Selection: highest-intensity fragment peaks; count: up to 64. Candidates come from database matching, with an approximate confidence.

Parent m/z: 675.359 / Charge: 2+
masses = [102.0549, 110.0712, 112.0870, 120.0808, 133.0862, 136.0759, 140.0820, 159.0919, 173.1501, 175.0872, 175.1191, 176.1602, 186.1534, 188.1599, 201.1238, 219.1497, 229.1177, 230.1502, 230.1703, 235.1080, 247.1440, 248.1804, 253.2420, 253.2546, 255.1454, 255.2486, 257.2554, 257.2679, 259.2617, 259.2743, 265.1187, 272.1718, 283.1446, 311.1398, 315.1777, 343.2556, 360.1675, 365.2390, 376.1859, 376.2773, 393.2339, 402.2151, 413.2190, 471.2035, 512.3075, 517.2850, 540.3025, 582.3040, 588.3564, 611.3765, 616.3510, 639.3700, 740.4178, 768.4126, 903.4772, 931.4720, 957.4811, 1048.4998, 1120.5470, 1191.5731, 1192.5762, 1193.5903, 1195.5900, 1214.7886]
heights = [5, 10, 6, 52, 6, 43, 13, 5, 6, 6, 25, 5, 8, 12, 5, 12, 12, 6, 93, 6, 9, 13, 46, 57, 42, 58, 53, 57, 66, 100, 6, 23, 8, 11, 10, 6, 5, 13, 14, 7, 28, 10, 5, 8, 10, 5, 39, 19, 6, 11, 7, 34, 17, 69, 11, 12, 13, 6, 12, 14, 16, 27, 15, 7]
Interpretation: [TMT6plex]-YFVEYFPR
Confidence in the match: 0.99
Mods: a TMT 6/10/11-plex tag on the N-terminus
Matched intensity: 45%
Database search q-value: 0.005
Taxon: Mytilus galloprovincialis
Measured neutral mass: 1348.703 Da
Stretches of unproven order: none
Peak annotations:
| m/z | ion |
|---|---|
| 102.05 | immonium E |
| 112.09 | immonium R-NH3 |
| 120.08 | immonium F |
| 136.08 | immonium Y |
| 175.12 | y1 |
| 230.17 | cleaved tag |
| 255.15 | y2-NH3 |
| 272.17 | y2 |
| 283.14 | y4-NH3^2+ |
| 365.24 | a1 |
| 376.19 | int. FVE |
| 393.23 | b1 |
| 402.22 | y3-NH3 |
| 512.31 | a2 |
| 540.30 | b2 |
| 582.30 | y4 |
| 611.38 | a3 |
| 639.37 | b3 |
| 740.42 | a4 |
| 768.41 | b4 |
| 903.48 | a5 |
| 931.47 | b5 |
| 957.48 | y7 |

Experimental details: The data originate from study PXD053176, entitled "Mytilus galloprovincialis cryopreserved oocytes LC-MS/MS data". Source organism: Mytilus galloprovincialis. The sample: material: oocytes; multiplexed conditions: seawater control, DMSO 1.5 M, ethylene glycol 1.5 M, each cryoprotectant with flash freezing or monitored slow freezing; fraction: 6. Enzyme: trypsin. The peptides were measured on LTQ Orbitrap Elite.